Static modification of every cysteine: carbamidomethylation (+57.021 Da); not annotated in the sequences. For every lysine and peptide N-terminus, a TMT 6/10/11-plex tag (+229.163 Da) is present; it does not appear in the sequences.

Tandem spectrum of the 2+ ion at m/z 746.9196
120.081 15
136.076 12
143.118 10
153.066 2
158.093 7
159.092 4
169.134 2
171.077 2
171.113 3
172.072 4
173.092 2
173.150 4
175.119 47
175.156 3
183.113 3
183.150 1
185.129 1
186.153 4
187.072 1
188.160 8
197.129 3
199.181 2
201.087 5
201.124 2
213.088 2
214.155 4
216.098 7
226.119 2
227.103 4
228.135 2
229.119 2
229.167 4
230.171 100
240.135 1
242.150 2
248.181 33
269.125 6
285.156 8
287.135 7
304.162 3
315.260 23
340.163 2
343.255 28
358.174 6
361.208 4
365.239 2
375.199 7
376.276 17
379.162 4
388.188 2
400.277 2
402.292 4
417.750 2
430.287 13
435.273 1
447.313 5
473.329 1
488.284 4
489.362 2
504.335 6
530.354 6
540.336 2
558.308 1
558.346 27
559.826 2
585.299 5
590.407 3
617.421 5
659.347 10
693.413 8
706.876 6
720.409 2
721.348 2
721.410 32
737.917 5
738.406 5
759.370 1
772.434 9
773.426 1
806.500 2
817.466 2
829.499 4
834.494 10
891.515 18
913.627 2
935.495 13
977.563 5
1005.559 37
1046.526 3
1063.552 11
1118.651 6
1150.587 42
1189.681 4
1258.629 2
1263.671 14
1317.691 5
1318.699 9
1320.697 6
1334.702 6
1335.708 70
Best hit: LSQYLGNIAER (99%)
PTMs: only the fixed ones
Formula: C63[13C]4H110N17[15N]O20
Calculated monoisotopic mass: 1491.8248 Da
Error: -0.1 ppm
Explained intensity: 65%
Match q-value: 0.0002
Protein match: Collagen alpha-5(VI) chain (COL6A5, A8TX70)
Taxon: Homo sapiens
Observed mass: 1491.825 Da
Ion assignments:
136.08,Y immonium
143.12,internal LG-CO
158.09,y1-NH3
171.11,internal LG
172.07,internal GN
173.09,internal AE-CO
175.12,y1
185.13,internal IA
201.09,internal AE
216.10,internal SQ
228.14,internal NI
230.17,intact tag
285.16,internal LGN
287.14,y2-NH3
304.16,y2
315.26,a1
343.26,b1
358.17,y3-NH3
375.20,y3
379.16,internal SQY
402.29,a2
430.29,b2
488.28,y4
530.35,a3
540.34,b3-H2O
558.35,b3
585.30,y5-NH3
659.35,y6
693.41,a4
721.41,b4
737.92,precursor-H2O²⁺
738.41,precursor-NH3²⁺
772.43,y7
806.50,a5
817.47,b5-NH3
834.49,b5
891.52,b6
935.50,y8
977.56,a7
1005.56,b7
1046.53,y9-NH3
1063.55,y9
1118.65,b8
1150.59,y10
1189.68,b9

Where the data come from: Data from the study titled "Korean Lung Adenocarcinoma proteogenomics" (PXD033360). The sample derives from Homo sapiens. Protein cleavage by trypsin. Recorded with HCD fragmentation (instrument: Q Exactive).